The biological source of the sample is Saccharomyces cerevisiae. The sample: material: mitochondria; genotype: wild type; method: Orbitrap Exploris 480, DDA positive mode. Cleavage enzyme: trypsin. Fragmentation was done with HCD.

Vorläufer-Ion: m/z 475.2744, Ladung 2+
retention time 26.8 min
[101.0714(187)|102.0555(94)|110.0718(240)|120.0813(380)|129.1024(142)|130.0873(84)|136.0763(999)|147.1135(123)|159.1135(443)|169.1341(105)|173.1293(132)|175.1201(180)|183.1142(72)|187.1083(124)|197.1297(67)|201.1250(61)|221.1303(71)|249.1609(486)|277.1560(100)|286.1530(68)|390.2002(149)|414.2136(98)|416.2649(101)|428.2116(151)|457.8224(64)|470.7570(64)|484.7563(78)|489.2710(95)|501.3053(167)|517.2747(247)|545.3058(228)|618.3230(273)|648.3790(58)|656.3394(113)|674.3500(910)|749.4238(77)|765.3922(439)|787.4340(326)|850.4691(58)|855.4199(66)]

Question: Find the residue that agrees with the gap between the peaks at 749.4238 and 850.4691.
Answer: The separation is 101.0453, consistent with threonine (T) at residue mass 101.0477.

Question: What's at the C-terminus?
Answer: Lysine [K].

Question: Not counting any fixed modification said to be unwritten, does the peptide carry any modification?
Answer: No.

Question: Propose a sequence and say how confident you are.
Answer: VTTFPSVAK
Confidence in the match: confident, 99%
Also possible: none

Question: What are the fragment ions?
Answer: 147.11 [y1], 501.31 [y5], 648.38 [y6], 749.42 [y7], 850.47 [y8], 201.13 [b2], 129.10 [y1-H2O], 130.09 [y1-NH3], 183.11 [b2-H2O], 173.13 [a2], 120.08 [imm(F)]

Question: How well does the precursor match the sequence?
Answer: Computed m/z 475.2713, giving +6.5 ppm error.

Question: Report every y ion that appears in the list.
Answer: y1, y5, y6, y7 and y8.

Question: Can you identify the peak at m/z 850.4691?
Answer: The annotation at m/z 850.4691 is y8, which stands for the last 8 residues (TTFPSVAK), charge 1+.

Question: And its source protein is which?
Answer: Aspartate aminotransferase, mitochondrial (AAT1, Q01802), residues 61 to 69.